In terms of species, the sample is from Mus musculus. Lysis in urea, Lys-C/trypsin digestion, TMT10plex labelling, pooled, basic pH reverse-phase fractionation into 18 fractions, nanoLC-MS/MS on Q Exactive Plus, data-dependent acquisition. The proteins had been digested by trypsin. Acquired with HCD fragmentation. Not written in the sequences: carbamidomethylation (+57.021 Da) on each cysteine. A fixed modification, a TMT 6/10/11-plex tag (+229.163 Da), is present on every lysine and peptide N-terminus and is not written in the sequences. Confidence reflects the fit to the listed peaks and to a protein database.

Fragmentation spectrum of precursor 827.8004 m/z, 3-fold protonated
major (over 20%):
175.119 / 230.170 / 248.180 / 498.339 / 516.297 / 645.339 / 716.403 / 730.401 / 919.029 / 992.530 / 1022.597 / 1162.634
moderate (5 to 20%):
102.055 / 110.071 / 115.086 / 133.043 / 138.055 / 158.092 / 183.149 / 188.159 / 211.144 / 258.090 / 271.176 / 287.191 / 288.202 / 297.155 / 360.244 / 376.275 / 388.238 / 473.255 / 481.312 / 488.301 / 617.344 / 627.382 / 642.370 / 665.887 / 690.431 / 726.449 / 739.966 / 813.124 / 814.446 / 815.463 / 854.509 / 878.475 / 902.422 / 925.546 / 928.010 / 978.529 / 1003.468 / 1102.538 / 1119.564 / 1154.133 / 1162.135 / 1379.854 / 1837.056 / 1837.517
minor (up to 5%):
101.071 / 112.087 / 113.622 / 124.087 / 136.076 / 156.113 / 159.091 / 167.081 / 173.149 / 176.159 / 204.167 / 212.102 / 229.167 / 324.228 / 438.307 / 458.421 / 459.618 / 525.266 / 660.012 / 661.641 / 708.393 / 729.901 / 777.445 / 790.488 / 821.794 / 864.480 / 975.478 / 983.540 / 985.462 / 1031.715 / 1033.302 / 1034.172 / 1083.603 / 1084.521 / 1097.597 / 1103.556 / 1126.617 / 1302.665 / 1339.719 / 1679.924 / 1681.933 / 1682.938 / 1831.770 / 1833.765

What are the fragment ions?
175.119 = y1 +R, 288.202 = y2 +L, 498.339 = y4 +PL, 627.382 = y5 +E, 726.449 = y6 +V, 854.509 = y7 +Q, 925.546 = y8 +A, 1022.597 = y9 +P, 1379.854 = y10 +K, 690.431 = y10(2+), 739.966 = y11(2+) +V, 790.488 = y12(2+) +T, 1837.056 = y14 +PC, 919.029 = y14(2+), 287.191 = b1 +G, 388.238 = b2 +T, 516.297 = b3 +Q, 645.339 = b4 +E, 902.422 = b6 +PC, 1003.468 = b7 +T, 1102.538 = b8 +V, 730.401 = b9(2+) +K, 814.446 = b11(2+) +PA, 878.475 = b12(2+) +Q, 928.010 = b13(2+) +V, 992.530 = b14(2+) +E, 1097.597 = b16(2+) +PL, 1154.133 = b17(2+) +L, 158.092 = y1-17, 271.176 = y2-17, 481.312 = y4-17, 985.462 = b7-18, 1084.521 = b8-18, 360.244 = a2, 488.301 = a3, 617.344 = a4, 975.478 = a7, 821.794 = prec-18(3+), 183.149 = int. PL-28, 211.144 = int. PL, 258.090 = int. PC, 297.155 = int. PAQ, 324.228 = int. PLL, 525.266 = int. PAQVE, 815.463 = int. PCTVK, 101.071 = Imm-Q, 102.055 = Imm-E, 112.087 = Imm-R-17, 133.043 = Imm-C(cam), 230.170 = intact tag

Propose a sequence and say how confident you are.
- GTQEPCTVKPAQVEPLLR, 99%